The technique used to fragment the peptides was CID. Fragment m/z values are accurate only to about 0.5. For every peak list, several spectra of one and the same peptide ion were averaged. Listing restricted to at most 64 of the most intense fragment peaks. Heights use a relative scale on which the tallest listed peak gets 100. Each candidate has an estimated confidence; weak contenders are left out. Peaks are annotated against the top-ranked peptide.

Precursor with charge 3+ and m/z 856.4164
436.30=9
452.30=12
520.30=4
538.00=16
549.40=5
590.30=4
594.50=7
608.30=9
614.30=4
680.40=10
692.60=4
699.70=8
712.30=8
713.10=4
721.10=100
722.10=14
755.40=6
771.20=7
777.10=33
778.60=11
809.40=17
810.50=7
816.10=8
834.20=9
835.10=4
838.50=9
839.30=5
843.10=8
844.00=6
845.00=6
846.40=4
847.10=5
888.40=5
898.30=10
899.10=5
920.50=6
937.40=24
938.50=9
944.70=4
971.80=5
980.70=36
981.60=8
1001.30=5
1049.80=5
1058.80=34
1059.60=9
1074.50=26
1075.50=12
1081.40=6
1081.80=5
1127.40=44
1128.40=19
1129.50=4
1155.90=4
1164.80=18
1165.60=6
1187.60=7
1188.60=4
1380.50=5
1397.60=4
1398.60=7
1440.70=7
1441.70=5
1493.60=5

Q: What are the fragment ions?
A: 436.30 y4, 549.40 y5, 680.40 y6, 809.40 y7, 937.40 y8, 1074.50 y9, 538.00 y9(2+), 1187.60 y10, 594.50 y10(2+), 692.60 y12(2+), 1440.70 y13, 721.10 y13(2+), 778.60 y14(2+), 843.10 y15(2+), 980.70 y17(2+), 1058.80 y19(2+), 1164.80 y21(2+), 777.10 y21(3+), 452.30 b4, 608.30 b6, 755.40 b7, 1127.40 b10, 1380.50 b13, 1493.60 b14, 816.10 b15(2+), 944.70 b17(2+), 920.50 y8-NH3, 590.30 b6-H2O, 712.30 y13-H2O(2+) or y13-NH3(2+), 810.50 y7+i, 938.50 y8+i, 1075.50 y9+i, 1128.40 b10+i, 1188.60 y10+i, 1441.70 y13+i

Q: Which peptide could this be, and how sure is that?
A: Q[Gln->pyro-Glu]KPDGVFQEDGPVIHQEMIGGFR
Chance of being right: 99%
Alternatives: none in contention

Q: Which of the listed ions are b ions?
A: b4, b6, b7, b10, b13, b14, b15 and b17.

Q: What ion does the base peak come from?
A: m/z 721.10, ion y13(2+), the last 13 residues (GPVIHQEMIGGFR), charge 2+.